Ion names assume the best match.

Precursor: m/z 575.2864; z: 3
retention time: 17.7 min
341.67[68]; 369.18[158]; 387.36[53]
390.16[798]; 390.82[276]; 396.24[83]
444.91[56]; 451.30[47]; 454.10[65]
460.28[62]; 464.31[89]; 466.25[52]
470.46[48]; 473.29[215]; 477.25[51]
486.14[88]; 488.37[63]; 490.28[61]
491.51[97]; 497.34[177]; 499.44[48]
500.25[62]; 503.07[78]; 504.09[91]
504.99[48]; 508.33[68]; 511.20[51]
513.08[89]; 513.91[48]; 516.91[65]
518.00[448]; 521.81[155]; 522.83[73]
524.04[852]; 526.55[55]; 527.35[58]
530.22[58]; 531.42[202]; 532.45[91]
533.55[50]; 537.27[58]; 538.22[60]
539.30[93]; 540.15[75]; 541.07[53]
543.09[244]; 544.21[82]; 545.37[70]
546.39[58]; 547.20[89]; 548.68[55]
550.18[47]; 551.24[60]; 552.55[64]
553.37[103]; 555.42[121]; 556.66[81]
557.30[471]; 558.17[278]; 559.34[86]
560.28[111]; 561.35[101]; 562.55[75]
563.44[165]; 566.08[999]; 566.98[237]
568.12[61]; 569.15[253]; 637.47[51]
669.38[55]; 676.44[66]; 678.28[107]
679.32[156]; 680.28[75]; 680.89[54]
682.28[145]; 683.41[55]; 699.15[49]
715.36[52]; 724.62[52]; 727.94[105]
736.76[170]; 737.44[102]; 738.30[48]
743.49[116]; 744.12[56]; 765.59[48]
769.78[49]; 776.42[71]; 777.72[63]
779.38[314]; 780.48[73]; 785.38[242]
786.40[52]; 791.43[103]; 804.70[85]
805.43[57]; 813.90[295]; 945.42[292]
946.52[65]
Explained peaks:
y3 +PPR	369.18
y6 +PSE	682.28
y7 +P	779.38
y7^2	390.16
y14^2	736.76
y15^2 +P	785.38
y15^3	524.04
y16^2 +G	813.90
b8	715.36
b10 +TE	945.42
b10^2	473.29
b11^2 +P	521.81
b14^2 +PSE	678.28
b7-18	560.28
y6 13C	683.41
y7 13C	780.48
b10 13C	946.52
Ranked matches:
* PGPPTAGHTEPPSEPPR, probability 99%
Modifications: none | Molecular formula: C75H114N22O25 | Share of listed intensity explained: 32% | Bond coverage: 7 of 16 | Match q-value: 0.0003 | Precursor neutral mass: 1722.837 Da | Specificity: one end was not made by the enzyme

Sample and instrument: The sample: run type: standard; material: synthetic tryptic peptide pool. Measured on Orbitrap Fusion ETD (CID). Fragment m/z values are accurate only to about 0.5. The sample consists of synthetic peptides.